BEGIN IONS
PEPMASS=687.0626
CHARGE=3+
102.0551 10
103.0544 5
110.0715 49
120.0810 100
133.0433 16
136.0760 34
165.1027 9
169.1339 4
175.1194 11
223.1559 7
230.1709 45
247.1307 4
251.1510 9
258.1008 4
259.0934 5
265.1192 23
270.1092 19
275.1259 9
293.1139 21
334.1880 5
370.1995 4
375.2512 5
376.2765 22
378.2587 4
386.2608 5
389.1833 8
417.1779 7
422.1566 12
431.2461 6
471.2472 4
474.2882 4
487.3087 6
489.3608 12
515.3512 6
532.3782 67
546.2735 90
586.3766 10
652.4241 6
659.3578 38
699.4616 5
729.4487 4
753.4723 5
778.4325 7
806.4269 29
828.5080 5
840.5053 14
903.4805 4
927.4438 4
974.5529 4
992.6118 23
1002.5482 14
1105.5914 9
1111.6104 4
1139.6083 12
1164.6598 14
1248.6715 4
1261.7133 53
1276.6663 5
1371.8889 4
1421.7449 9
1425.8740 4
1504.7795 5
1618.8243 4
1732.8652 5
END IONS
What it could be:
#1 YEEIVK(tmt)EVSTYIK(tmt) | probable, 95%
Intensity explained: 22%; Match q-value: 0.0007; Measured neutral mass: 2058.166 Da
Explained peaks: 376.2765 y(1) | 489.3608 y(2) | 652.4241 y(3) | 753.4723 y(4) | 840.5053 y(5) | 1425.8740 y(8) | 293.1139 b(2) | 422.1566 b(3) | 265.1192 a(2) | 102.0551 immonium E | 136.0760 immonium Y | 230.1709 cleaved tag

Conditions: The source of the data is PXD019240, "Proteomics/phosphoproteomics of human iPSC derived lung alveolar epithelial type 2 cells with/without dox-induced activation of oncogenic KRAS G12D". Origin (species): Homo sapiens. Peptides were produced with trypsin as the protease. The data come from Q Exactive HF-X. Multiply charged fragments may be listed at their singly charged m/z, since the data were charge-deconvoluted.